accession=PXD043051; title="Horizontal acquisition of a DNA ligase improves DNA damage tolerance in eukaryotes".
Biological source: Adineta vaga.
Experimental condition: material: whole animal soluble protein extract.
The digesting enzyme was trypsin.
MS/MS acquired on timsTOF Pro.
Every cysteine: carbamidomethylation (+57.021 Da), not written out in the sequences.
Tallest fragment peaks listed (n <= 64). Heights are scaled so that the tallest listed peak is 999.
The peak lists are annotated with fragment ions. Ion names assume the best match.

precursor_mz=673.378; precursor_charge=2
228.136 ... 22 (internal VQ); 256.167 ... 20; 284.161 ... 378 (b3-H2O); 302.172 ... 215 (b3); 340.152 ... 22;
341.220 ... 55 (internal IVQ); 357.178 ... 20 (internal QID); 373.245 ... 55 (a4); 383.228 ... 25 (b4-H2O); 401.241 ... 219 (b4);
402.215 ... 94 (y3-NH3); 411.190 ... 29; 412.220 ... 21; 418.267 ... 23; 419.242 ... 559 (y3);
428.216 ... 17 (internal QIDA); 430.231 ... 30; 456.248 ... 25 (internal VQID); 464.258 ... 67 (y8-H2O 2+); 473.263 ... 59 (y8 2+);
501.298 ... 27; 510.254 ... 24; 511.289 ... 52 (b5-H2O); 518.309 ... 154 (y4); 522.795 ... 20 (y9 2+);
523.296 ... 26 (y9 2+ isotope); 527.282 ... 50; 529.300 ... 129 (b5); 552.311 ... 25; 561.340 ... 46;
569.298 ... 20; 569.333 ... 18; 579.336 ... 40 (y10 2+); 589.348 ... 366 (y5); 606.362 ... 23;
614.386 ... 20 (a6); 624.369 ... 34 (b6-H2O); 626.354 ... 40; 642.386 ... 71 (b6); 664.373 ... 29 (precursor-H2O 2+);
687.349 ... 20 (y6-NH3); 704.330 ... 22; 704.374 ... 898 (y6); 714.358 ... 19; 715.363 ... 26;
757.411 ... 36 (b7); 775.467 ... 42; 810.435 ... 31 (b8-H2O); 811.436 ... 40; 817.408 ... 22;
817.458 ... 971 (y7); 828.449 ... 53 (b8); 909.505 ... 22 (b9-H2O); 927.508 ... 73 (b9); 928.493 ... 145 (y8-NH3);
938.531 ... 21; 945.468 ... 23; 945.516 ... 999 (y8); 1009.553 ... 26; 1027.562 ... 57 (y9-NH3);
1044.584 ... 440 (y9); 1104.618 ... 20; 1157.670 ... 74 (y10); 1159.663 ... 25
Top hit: STIVQIDAVPFR
Confidence: very high, 99%
Modified residues: none | Calculated mass: 1344.7402 Da | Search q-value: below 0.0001 | Residues whose order the peaks leave open: S1-T2, P10-R12